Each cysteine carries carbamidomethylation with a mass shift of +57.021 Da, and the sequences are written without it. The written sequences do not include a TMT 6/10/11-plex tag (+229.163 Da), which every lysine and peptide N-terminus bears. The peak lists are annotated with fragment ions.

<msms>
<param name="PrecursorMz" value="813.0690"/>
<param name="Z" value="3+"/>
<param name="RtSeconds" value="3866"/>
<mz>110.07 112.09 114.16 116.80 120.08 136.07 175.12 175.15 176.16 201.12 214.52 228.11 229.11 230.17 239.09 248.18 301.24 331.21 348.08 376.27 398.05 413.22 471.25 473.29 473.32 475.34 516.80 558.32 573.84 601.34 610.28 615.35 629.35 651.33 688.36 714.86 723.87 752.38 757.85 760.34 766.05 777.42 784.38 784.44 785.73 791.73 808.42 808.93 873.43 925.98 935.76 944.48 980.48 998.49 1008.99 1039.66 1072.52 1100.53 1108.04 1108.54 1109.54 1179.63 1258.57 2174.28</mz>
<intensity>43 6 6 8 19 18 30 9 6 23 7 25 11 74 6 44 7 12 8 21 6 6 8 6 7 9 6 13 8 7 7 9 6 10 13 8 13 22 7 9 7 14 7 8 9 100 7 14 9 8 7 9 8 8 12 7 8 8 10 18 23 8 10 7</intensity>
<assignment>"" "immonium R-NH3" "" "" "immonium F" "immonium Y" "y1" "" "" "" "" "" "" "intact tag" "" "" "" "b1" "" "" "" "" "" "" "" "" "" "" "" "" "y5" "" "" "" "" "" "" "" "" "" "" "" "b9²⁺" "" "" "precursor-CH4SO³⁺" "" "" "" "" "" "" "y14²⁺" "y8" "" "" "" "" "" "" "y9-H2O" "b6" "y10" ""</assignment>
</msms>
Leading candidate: TM[Oxidation]SQKEMEQLFSQYGR, probability 0.90
Modified residues: oxidation on M2
Elemental formula: C99[13C]8H171N25[15N]2O33S2
Calculated mass: 2436.2183 Da
Precursor error: -13.6 ppm
Cleavages seen: 7 of 15
Measured neutral mass: 2436.185 Da
Order not fixed by the main ion series: S3-E6, M7-E8, L10-F11, S12-G15

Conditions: The origin of the sample is Mus musculus. Conditions of this sample: run type: fraction series; material: striatum; mixed conditions: vehicle + L-dopa and sitagliptin + L-dopa; fraction: fraction 09. Digestion of the proteins employed trypsin. How were the spectra acquired? On Orbitrap Exploris 240, using HCD.